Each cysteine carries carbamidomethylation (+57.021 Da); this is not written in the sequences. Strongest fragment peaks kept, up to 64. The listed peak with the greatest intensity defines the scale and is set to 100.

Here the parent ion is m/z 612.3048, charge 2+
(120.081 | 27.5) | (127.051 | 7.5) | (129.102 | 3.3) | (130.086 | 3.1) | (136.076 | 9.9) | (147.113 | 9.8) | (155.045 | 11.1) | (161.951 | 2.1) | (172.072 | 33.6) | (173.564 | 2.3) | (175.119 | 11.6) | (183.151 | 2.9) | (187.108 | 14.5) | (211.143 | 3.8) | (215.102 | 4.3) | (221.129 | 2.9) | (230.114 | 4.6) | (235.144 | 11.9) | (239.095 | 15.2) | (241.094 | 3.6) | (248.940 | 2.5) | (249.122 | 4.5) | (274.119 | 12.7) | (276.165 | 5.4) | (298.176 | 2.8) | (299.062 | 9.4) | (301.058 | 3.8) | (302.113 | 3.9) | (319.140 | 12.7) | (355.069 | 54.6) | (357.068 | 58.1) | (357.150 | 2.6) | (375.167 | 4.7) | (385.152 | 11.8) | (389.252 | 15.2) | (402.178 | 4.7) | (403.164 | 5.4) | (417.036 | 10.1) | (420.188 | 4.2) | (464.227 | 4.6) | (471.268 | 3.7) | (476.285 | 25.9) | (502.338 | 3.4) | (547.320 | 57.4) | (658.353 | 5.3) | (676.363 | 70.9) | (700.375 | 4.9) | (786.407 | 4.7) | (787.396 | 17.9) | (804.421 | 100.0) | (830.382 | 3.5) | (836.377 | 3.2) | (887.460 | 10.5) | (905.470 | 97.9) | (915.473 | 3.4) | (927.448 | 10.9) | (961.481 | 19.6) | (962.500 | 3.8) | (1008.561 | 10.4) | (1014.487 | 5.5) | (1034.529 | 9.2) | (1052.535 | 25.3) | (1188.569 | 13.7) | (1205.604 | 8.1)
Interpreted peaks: y1 +R = 175.119 | y2 +T = 276.165 | y3 +L = 389.252 | y4 +S = 476.285 | y5 +A = 547.320 | y6 +E = 676.363 | y7 +Q = 804.421 | y8 +T = 905.470 | y9 +F = 1052.535 | b2 +GN = 172.072 | b3 +F = 319.140 | b4 +T = 420.188 | y6-H2O = 658.353 | y7-H2O = 786.407 | y7-NH3 = 787.396 | y8-H2O = 887.460 | y9-H2O = 1034.529 | b2-NH3 = 155.045 | b3-NH3 = 302.113 | b4-H2O = 402.178 | b4-NH3 = 403.164 | internal FT-CO = 221.129 | internal TQ = 230.114 | internal FT = 249.122 | imm(F) = 120.081
Peptide: GNFTQEASLTR
Probability: 99%
Monoisotopic mass: 1222.5942 Da
Precursor mass error: +0.7 ppm
Share of listed intensity explained: 61%
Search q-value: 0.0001
Order not shown by the fragments: G1-N2

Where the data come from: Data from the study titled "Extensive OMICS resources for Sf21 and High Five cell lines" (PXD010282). The study's record names Spodoptera frugiperda and Trichoplusia ni. Sample conditions: strain: High Five; material: cells; extract: tryptic peptides, high pH reversed-phase prefractionated; method: MaxQuant Andromeda peak list, HCD FTMS. The digest was prepared with trypsin. Fragment peaks have been charge-reduced to 1+ wherever their charge could be determined.